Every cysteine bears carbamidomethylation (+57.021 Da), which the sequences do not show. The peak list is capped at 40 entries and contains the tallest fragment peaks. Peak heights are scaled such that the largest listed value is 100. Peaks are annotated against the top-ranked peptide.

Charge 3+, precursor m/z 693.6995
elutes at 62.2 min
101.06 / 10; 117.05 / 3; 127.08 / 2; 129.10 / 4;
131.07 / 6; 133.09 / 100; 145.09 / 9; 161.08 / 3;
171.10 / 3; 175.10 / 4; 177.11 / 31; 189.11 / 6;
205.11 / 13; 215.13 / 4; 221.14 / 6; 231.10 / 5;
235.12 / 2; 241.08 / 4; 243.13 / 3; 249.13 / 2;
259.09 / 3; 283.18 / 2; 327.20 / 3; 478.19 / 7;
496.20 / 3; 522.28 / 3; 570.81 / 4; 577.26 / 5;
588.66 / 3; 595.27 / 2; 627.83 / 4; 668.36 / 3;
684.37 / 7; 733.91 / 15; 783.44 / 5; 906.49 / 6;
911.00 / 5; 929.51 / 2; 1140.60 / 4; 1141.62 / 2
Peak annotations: y8+ (906.49) | y9++ (522.28) | y10+ (1140.60) | y10++ (570.81) | y11++ (627.83) | y12++ (684.37) | y13++ (733.91) | y14++ (783.44) | y16+++ (588.66) | y17++ (911.00) | b2+ (259.09) | y2-H2O+ (243.13) | b2-H2O+ (241.08) | b5-H2O+ (496.20) | b6-H2O+ (595.27) | a2+ (231.10) | int VLN (327.20)
Possible sequences:
1. EEGPTVVLNPHPSLGYKEI (90%)
Modifications: none
Chemical formula: C94H147N23O30
Explained intensity: 26%
Bonds covered: 9 of 18
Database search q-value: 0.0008
Organism: Homo sapiens
Neutral mass: 2078.077 Da
Order not fixed by the main ion series: P4-T5, P12-I19

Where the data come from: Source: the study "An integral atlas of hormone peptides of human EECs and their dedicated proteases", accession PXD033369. Sample organism: Homo sapiens. Recorded for this sample: genotype: wild type. Note that the peptides were measured with no protease digestion. Note that the instrument was Orbitrap Exploris 480.